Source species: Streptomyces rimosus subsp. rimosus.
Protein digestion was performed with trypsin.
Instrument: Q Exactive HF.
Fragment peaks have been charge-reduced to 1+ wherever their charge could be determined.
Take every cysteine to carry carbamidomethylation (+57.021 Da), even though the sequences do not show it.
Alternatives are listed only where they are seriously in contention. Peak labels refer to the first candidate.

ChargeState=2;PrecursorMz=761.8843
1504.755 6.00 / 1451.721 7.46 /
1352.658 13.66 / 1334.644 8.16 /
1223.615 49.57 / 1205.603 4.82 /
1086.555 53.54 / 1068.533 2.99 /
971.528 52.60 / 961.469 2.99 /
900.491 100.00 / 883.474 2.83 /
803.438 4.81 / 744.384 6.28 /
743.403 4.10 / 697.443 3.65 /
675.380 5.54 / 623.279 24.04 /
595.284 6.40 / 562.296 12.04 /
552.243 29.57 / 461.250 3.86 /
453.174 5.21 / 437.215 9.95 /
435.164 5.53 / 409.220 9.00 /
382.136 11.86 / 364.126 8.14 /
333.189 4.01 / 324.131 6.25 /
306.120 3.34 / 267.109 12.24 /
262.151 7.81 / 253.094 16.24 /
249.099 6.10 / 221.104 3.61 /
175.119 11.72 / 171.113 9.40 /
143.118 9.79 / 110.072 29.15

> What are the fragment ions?
  110.072 imm. H
  143.118 a(2)
  171.113 b(2)
  175.119 y(1)
  249.099 internal-EH-H2O
  253.094 internal-HD
  262.151 y(2)
  267.109 internal-EH
  324.131 internal-HDA
  333.189 y(3)
  364.126 internal-EHD-H2O
  382.136 internal-EHD
  409.220 a(4)
  437.215 b(4)
  453.174 internal-EHDA
  461.250 y(4)
  552.243 b(5)
  562.296 y(5)
  595.284 a(6)
  623.279 b(6)
  675.380 y(6)
  803.438 y(7)
  900.491 y(8)
  961.469 b(9)
  971.528 y(9)
  1086.555 y(10)
  1205.603 y(11)-H2O
  1223.615 y(11)
  1334.644 y(12)-H2O
  1352.658 y(12)
  1451.721 y(13)

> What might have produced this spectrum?
#1 AVEHDAPQITQASR (0.99)

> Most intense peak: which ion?
m/z 900.491 is identified as y(8), representing the last 8 residues (PQITQASR), charge 1+.

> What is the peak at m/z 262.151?
m/z 262.151 is due to y(2), that is, the last 2 residues (SR), charge 1+.

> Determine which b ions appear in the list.
b2, b4, b5, b6 and b9.